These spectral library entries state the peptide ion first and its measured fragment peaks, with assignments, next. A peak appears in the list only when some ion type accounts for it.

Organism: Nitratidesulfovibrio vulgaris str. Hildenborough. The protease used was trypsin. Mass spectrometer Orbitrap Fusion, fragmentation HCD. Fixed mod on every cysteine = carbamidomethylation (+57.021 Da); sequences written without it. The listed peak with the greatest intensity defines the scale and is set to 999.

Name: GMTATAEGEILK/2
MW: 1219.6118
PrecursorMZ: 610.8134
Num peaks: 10
161.075 210 a_2
189.070 195 b_2
272.107 234 b_3-H2O
290.118 230 b_3
507.778 187 y_10-H2O++
559.350 233 y_5
688.390 238 y_6
759.431 243 y_7
860.475 999 y_8
931.519 182 y_9
Probability correct: 99%

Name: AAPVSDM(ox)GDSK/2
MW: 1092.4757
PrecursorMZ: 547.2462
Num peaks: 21
115.087 119 a_2
129.103 45 y_1-H2O
143.082 97 b_2
169.134 690 internal-PV-CO
197.129 318 internal-PV
234.145 300 y_2
399.190 74 internal-PVSD
444.208 174 y_9-CH4SO++
467.204 118 y_9-H2O++
476.210 969 y_9++
489.230 46 y_5-CH4SO
553.231 128 y_5
604.260 39 y_6-CH4SO
668.259 45 y_6
691.293 440 y_7-CH4SO
737.280 48 y_7-H2O
755.290 999 y_7
790.361 114 y_8-CH4SO
854.361 380 y_8
887.415 140 y_9-CH4SO
951.414 201 y_9
Probability correct: 99%